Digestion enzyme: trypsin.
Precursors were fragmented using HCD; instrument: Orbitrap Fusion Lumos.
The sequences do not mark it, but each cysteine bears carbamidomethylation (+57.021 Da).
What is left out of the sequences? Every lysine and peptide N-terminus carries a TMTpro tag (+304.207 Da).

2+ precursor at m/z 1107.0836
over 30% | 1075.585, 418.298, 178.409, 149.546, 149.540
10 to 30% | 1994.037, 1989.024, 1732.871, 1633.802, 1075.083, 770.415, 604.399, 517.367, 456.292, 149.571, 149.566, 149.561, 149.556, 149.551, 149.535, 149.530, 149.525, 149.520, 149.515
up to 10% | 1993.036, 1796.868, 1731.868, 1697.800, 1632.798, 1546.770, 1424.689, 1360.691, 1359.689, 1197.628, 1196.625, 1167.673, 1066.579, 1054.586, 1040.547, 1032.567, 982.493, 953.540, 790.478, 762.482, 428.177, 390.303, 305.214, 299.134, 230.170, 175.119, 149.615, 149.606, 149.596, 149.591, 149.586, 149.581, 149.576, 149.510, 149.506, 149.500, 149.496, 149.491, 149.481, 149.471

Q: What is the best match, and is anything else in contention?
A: LVSWYTLM[Oxidation]EGQEPIAR
Posterior probability: 99%

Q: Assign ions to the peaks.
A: [(175.119, "y1"), (305.214, "intact tag"), (390.303, "a1"), (418.298, "b1"), (456.292, "y4"), (517.367, "b2"), (604.399, "b3"), (762.482, "a4"), (770.415, "y7"), (790.478, "b4"), (953.540, "b5"), (982.493, "y9-64"), (1054.586, "b6"), (1075.083, "parent-64^2+"), (1167.673, "b7"), (1196.625, "y11-64"), (1197.628, "y11-64 iso1"), (1359.689, "y12-64"), (1360.691, "y12-64 iso1"), (1632.798, "y14-64"), (1731.868, "y15-64")]

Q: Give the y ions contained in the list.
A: y1, y4 and y7.

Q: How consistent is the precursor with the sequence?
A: Compared with the calculated m/z (1107.0834), the error amounts to +0.2 ppm.

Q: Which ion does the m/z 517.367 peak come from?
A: m/z 517.367: b2, the first 2 residues (LV), charge 1+.